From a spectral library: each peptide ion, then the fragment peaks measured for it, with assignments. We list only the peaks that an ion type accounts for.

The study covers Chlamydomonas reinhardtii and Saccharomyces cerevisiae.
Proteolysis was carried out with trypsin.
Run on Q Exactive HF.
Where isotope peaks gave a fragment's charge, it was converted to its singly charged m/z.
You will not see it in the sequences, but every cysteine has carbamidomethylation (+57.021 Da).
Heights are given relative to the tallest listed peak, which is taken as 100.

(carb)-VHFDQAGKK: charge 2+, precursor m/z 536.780
84.0814	28	immonium K-NH3
101.0713	4	immonium Q
110.0716	52	immonium H
115.0867	7	a1
120.0812	6	immonium F
129.1025	74	y1-H2O
130.0863	17	y1-NH3
147.1129	34	y1
186.1241	25	internal GK
244.0935	4	internal DQ
275.2067	6	y2
280.1401	32	b2
285.1348	8	internal HF
332.2290	7	y3
391.1622	5	b7-NH3^2
403.2685	4	y4
514.3052	5	y5-NH3
531.3234	10	y5
542.2319	6	b4
646.3499	20	y6
670.2998	5	b5
775.4036	4	y7-H2O
793.4203	61	y7
912.4674	10	y8-H2O
930.4790	100	y8
P(correct): 90%